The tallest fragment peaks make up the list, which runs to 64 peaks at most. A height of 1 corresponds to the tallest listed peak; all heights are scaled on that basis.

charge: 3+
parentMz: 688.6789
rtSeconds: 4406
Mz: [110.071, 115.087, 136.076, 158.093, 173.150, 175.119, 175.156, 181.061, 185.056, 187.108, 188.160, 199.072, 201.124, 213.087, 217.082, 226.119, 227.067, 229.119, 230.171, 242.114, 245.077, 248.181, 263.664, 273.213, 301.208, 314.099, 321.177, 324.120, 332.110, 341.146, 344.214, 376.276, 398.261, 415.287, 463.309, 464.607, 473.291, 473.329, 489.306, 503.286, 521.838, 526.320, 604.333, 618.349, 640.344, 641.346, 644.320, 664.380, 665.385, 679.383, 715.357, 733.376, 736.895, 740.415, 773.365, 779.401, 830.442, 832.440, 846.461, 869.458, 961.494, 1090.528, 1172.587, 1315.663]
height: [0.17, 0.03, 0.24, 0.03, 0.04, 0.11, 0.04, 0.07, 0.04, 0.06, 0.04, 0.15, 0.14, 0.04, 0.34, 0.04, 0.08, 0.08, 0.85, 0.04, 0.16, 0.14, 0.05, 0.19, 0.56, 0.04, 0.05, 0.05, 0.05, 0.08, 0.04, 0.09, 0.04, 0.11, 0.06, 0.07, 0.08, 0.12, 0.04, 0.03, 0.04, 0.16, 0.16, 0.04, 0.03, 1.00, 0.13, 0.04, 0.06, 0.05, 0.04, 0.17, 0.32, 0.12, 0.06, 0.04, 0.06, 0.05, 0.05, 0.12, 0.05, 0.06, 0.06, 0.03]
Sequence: (+229.16)-APQDVEMK(+229.16)DLEDES
Reliability: 0.99
Next best: nothing close
Mods: a TMT 6/10/11-plex tag on the N-terminus and a TMT 6/10/11-plex tag on K8
Theoretical neutral mass: 2063.0134 Da
Precursor mass error: +0.7 ppm
Bonds covered: 8 of 13
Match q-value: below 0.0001
Protein: Uncharacterized protein C11orf98 (C11orf98, E9PRG8)
Position in protein: 110-123
Annotation: 217.08: y2-H2O+; 230.17: intact tag; 273.21: a1+; 301.21: b1+; 332.11: y3-H2O+; 341.15: internal PQD; 398.26: b2+; 526.32: b3+; 604.33: internal MK(+229.16)D; 618.35: internal EMK(+229.16); 641.35: b4+; 679.38: b8++; 733.38: internal EMK(+229.16)D; 736.90: b9++; 740.42: b5+; 869.46: b6+

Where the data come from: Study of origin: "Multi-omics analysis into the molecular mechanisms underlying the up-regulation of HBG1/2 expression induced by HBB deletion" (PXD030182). organism=Homo sapiens. Experimental condition: strain: HUDEP2; material: cells; mixed conditions: wild type and HBB knockout. Proteins were proteolysed with trypsin. Which instrument and fragmentation? LTQ Orbitrap and HCD.